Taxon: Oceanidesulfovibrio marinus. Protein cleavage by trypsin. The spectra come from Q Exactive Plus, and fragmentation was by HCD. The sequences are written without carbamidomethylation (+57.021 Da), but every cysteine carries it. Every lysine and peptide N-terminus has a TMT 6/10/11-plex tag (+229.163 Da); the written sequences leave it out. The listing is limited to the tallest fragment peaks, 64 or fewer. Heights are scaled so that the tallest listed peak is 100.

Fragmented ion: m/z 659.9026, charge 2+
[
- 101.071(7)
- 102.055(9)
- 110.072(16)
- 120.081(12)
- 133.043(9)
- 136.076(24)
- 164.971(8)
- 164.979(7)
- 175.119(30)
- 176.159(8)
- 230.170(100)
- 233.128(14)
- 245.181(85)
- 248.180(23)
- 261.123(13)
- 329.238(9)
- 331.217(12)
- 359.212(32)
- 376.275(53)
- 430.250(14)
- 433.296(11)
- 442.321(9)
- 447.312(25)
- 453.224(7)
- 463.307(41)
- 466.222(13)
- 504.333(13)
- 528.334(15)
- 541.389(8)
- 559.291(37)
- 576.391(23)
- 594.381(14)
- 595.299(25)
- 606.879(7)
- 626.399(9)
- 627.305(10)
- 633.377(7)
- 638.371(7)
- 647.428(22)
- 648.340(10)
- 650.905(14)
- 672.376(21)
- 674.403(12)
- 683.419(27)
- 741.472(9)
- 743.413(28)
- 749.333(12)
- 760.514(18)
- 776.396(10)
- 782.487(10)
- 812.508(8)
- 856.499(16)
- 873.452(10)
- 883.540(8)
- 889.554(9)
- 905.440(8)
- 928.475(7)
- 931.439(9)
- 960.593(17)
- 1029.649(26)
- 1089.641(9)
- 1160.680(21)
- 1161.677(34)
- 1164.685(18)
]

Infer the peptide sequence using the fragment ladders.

The 2+ precursor at m/z 659.9026 corresponds to a neutral mass of 1317.791 Da.

y fragments, read from the C-terminus, starting with one water and one proton (19.018):
y1 376.275: +357.257 = K(+229.16)
y2 463.307: +87.032 = S
y3 576.391: +113.084 = L/I
y4 647.428: +71.037 = A
y5 760.514: +113.086 = L/I
y6 889.554: +129.040 = E
y7 960.593: +71.039 = A
From the final y ion to the full peptide (MH+): 358.20 = E with the terminal +229.16

b series (read from the N-terminus; start 1.007, a proton):
b1 359.212: +358.205 = E with the terminal +229.16
b2 430.250: +71.038 = A
b3 559.291: +129.041 = E
b4 672.376: +113.085 = L/I
b5 743.413: +71.037 = A
b6 856.499: +113.086 = L/I
Delta (MH+ - H2O - last b): 444.29 = a gap (could be K(+229.16) + S, in either order)

Assigned peptide EAELALSK, theoretical mass 1317.791 Da. The mass differences alone cannot distinguish L from I.

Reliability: 99%
Annotation: 230.17 -> tag ion | 376.28 -> y1 | 463.31 -> y2 | 559.29 -> b3 | 359.21 -> b1 | 743.41 -> b5 | 576.39 -> y3 | 647.43 -> y4 | 672.38 -> b4 | 760.51 -> y5 | 960.59 -> y7 | 856.50 -> b6 | 430.25 -> b2 | 331.22 -> a1 | 102.06 -> E immonium | 889.55 -> y6
Another precursor seems to contribute: TDTTQETSTVGPLQIR (3+, m/z 659.36): 175.12 -> y1 | 626.40 -> y5 | 648.34 -> b4 | 683.42 -> y6 | 776.40 -> b5 | 782.49 -> y7 | 883.54 -> y8 | 905.44 -> b6